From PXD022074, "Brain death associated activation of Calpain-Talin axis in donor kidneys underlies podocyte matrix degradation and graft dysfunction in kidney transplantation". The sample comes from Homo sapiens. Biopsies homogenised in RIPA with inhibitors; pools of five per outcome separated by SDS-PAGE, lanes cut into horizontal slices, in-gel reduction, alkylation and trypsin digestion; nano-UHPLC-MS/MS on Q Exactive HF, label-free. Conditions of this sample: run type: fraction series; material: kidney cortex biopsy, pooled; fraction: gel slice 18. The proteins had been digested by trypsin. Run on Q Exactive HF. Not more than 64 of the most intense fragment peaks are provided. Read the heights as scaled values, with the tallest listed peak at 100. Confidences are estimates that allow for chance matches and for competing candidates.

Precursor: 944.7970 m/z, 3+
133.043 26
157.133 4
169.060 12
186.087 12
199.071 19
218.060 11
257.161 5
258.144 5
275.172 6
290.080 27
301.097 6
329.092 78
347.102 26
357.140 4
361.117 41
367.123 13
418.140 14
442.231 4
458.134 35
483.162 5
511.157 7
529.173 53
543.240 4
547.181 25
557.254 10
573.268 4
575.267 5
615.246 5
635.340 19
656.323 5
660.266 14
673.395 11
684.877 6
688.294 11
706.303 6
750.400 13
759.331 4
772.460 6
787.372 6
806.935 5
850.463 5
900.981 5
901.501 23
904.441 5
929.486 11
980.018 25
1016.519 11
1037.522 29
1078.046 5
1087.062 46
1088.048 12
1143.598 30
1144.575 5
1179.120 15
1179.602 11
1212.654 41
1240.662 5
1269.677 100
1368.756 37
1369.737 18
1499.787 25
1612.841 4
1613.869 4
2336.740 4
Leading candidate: EGC[Carbamidomethyl]EAIVDTGTSLMVGPVDEVRELQK - 0.99
Chemical formula: C118H198N32O44S2
Monoisotopic mass: 2831.3681 Da
Bonds covered: 19 of 25
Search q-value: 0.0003
Precursor neutral mass: 2831.369 Da
What each peak is: C(cam) immonium = 133.04 | b2-H2O = 169.06 | internal GC[Carbamidomethyl] = 218.06 | y2-H2O = 257.16 | y2-NH3 = 258.14 | y2 = 275.17 | internal C[Carbamidomethyl]E = 290.08 | b3-H2O = 329.09 | b3 = 347.10 | internal C[Carbamidomethyl]EA = 361.12 | internal GC[Carbamidomethyl]EA = 418.14 | b4-H2O = 458.13 | b5-H2O = 529.17 | b5 = 547.18 | y11++ = 635.34 | b6 = 660.27 | y5 = 673.40 | y12++ = 684.88 | y13++ = 750.40 | b7 = 759.33 | y6 = 772.46 | y14++ = 806.94 | y15++ = 850.46 | y16++ = 900.98 | y7 = 901.50 | y17++ = 929.49 | y18++ = 980.02 | y8 = 1016.52 | y19++ = 1037.52 | y20-H2O++ = 1078.05 | y20++ = 1087.06 | y21++ = 1143.60 | y22++ = 1179.12 | y10 = 1212.65 | y11 = 1269.68 | y12 = 1368.76 | y13 = 1499.79 | y14 = 1612.84